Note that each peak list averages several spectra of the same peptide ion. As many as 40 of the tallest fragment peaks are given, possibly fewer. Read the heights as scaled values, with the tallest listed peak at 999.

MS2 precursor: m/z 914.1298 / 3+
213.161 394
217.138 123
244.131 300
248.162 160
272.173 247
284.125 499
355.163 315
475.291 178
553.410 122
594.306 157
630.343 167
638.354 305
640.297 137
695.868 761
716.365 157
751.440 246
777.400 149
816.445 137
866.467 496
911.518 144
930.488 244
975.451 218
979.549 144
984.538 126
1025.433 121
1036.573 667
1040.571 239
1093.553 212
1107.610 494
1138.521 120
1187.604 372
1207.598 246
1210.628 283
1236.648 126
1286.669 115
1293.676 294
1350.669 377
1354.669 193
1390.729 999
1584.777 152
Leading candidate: IVIKVNEDEM(ox)YPGEAGIDIYNLTK
Match probability: 0.99
Mods: oxidation on M10 | Chemical formula: C122H194N28O41S | Bonds covered: 16 of 23 | Source protein: DNA-directed RNA polymerase subunit beta (rpoB, P0A8V2) | Organism: Escherichia coli | Order not shown by the fragments: I1-V2, I3-V5, N6-D8, N21-L22, T23-K24
Fragment assignments: b2 213.16, y2 248.16, int(PGE) 284.13, int(PGEA) 355.16, y4 475.29, b5 553.41, b10 2+ 594.31, y5 638.35, y13 2+ 695.87, y6 751.44, y14 2+ 777.40, y7 866.47, b8 911.52, y8 979.55, y9 1036.57, b9 1040.57, y10 1107.61, b10 1187.60, y11 1236.65, b11-CH4SO 1286.67, y12 1293.68, b11 1350.67, y13 1390.73

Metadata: The sample was obtained from Escherichia coli. Fragment ions were generated by HCD.